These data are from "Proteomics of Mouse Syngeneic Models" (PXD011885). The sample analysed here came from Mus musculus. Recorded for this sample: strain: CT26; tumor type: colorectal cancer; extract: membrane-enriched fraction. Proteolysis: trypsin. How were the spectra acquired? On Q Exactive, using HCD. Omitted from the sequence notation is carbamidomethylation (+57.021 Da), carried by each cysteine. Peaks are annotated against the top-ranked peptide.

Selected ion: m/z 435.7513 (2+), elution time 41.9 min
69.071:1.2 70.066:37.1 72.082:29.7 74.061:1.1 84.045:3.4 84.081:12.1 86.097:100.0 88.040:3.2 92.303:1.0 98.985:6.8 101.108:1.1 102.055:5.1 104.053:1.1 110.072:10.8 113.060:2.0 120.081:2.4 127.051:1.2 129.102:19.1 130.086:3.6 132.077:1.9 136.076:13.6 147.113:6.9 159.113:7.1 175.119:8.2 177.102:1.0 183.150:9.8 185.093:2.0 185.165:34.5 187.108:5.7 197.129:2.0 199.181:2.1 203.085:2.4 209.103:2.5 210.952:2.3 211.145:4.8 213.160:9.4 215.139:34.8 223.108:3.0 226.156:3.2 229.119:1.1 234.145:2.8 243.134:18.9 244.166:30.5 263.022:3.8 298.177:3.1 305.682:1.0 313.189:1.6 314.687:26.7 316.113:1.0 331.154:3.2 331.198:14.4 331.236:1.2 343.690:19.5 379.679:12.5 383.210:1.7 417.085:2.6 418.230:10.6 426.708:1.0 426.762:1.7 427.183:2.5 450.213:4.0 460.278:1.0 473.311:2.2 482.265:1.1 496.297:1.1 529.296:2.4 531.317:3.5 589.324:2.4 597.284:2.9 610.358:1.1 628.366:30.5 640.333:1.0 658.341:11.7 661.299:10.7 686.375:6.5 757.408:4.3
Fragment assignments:
| m/z | ion |
|---|---|
| 70.07 | imm(P) |
| 84.05 | imm(E-H2O) |
| 84.08 | imm(K-NH3) |
| 86.10 | imm(L/I) |
| 101.11 | imm(K) |
| 102.06 | imm(E) |
| 129.10 | y1-H2O |
| 130.09 | y1-NH3 |
| 147.11 | y1 |
| 183.15 | internal PL-CO |
| 185.09 | internal SP |
| 211.15 | internal PL |
| 215.14 | a2 |
| 234.15 | y2 |
| 243.13 | b2 |
| 298.18 | internal PLS |
| 305.68 | y6-H2O 2+ |
| 313.19 | y3-H2O |
| 314.69 | y6 2+ |
| 331.20 | y3 |
| 418.23 | y4 |
| 531.32 | y5 |
| 610.36 | y6-H2O |
| 628.37 | y6 |
| 757.41 | y7 |
Call: IEPLSPSK
Reliability: almost certain, 99%
Alternatives: -
Calculated mass: 869.4858 Da | Matched intensity: 55% | Protein match: FXYD domain-containing ion transport regulator 5 (Fxyd5, P97808) | Organism: Mus musculus | Order not fixed by the main ion series: none